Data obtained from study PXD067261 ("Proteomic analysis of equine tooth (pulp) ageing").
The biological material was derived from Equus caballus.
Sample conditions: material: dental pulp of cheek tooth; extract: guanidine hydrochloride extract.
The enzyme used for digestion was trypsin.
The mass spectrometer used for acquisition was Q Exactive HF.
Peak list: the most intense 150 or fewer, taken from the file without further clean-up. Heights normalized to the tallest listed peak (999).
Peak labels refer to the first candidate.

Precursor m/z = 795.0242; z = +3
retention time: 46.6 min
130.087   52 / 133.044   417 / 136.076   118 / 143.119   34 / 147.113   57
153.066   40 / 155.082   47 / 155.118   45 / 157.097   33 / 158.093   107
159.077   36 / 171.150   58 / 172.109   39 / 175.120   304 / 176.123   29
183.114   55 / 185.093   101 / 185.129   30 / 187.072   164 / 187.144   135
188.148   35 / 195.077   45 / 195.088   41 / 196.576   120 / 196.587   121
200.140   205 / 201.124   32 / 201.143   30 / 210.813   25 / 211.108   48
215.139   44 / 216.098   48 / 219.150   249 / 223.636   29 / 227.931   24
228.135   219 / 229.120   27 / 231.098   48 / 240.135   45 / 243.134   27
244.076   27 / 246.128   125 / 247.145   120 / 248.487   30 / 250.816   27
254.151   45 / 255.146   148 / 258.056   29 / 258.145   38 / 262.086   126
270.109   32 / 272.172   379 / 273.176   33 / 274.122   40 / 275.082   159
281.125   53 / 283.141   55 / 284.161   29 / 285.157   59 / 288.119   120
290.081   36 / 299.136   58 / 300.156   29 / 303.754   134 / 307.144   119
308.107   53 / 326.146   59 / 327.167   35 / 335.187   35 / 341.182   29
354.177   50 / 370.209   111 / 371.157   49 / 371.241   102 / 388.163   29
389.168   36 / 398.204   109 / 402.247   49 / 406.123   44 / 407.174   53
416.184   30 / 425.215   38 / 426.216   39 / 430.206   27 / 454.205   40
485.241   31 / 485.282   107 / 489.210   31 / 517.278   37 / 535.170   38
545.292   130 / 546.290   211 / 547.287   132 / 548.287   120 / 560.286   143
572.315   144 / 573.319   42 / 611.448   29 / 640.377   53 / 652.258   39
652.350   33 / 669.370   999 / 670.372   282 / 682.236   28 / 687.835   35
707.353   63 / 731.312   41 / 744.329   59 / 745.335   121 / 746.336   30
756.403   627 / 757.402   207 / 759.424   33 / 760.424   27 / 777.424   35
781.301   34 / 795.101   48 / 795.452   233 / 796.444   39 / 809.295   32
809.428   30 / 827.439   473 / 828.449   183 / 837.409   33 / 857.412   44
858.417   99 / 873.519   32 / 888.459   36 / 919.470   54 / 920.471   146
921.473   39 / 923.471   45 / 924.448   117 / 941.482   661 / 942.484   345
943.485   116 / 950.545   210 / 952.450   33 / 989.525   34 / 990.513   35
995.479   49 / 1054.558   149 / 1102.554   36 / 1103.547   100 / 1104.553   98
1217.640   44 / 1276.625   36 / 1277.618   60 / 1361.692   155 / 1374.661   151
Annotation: 175.120 y1, 272.172 y2, 371.241 y3, 485.282 y4, 572.315 y5, 669.370 y6, 335.187 y6²⁺, 756.403 y7, 827.439 y8, 941.482 y9, 1054.558 y10, 247.145 b2, 407.174 b3, 652.258 b5, 781.301 b6, 158.093 y1-NH3, 255.146 y2-NH3, 809.428 y8-H2O, 923.471 y9-H2O, 924.448 y9-NH3, 389.168 b3-H2O, 219.150 a2, 157.097 internal-SP-CO, 159.077 internal-TG, 185.093 internal-SP, 187.072 internal-GE, 200.140 internal-IN-CO, 228.135 internal-IN, 231.098 internal-ET, 244.076 internal-TC[+57.0215]-H2O, 246.128 internal-C[+57.0215]I-CO, 262.086 internal-TC[+57.0215], 270.109 internal-ETG-H2O, 274.122 internal-C[+57.0215]I, 275.082 internal-C[+57.0215]N, 281.125 internal-PSN-H2O, 288.119 internal-ETG, 299.136 internal-PSN, 308.107 internal-FC[+57.0215], 388.163 internal-C[+57.0215]IN, 398.204 internal-PSNV, 406.123 internal-C[+57.0215]NM, 133.044 imm C(cam), 176.123 y1 M+1, 201.143 internal-IN-CO M+1, 273.176 y2 M+1, 573.319 y5 M+1, 670.372 y6 M+1, 757.402 y7 M+1, 828.449 y8 M+1, 942.484 y9 M+1, 943.485 y9 M+2
Peptide call: VFC[+57.0215]NMETGETC[+57.0215]INASPSNVPR [0.99]
Modified residues: carbamidomethylation on C3 and carbamidomethylation on C11
Elemental formula: C97H155N29O35S3
Error: +4.4 ppm
Matched intensity: 59%
Protein: Collagen type III alpha 1 chain (COL3A1, A0A9L0T3T3)
Location: 1289-1309
Protein's organism: Equus caballus